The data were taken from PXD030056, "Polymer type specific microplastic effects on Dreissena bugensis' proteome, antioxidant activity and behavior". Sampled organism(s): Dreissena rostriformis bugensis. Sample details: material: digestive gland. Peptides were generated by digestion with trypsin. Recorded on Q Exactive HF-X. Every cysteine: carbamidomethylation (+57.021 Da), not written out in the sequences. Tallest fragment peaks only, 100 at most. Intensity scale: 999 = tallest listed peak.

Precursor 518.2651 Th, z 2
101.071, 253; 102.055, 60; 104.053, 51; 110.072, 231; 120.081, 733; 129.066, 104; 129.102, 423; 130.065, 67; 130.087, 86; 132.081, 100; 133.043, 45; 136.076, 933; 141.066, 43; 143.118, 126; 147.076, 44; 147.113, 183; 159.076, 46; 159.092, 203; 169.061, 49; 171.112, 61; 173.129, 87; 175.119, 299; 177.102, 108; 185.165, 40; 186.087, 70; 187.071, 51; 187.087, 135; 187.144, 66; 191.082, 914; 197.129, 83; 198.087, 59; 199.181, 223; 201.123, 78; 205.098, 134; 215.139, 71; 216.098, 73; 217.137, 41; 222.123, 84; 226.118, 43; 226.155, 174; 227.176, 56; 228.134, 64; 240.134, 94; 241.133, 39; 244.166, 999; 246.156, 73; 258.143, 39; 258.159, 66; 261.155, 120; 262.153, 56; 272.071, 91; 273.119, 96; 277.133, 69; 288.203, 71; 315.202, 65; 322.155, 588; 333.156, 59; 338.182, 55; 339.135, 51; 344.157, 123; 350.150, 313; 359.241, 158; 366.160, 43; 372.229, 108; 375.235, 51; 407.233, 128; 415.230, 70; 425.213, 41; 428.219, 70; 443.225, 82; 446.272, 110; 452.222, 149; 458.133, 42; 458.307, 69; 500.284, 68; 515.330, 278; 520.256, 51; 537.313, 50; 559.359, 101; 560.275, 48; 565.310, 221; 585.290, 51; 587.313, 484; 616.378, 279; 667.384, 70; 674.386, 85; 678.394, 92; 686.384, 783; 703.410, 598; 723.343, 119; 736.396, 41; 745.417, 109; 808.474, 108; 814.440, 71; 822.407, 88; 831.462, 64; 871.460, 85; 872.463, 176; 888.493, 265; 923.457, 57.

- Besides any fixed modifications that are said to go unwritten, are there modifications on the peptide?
  None to report.

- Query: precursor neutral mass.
  Subtract 1.00728 from the m/z and multiply the result by 2: 1034.516 Da.

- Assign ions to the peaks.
  - 147.113: y(1)
- 244.166: y(2)
- 315.202: y(3)
- 500.284: y(5)
- 587.313: y(6)
- 686.384: y(7)
- 872.463: y(8)
- 350.150: b(2)
- 129.102: y(1)-H2O
- 130.087: y(1)-NH3
- 226.155: y(2)-H2O
- 428.219: y(8)-NH3^2
- 322.155: a(2)
- 226.118: internal GAP
- 273.119: internal SQG
- 344.157: internal SQGA
- 101.071: Imm-Q
- 136.076: Imm-Y
- 159.092: Imm-W

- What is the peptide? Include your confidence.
  YWVSQGAPK 99%

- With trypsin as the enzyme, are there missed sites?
  No site was missed.

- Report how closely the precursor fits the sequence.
  Expected m/z 518.2665; deviation -2.8 ppm.

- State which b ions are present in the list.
  b2.

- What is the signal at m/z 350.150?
  m/z 350.150 is labelled b(2), which refers to the first 2 residues (YW), charge 1+.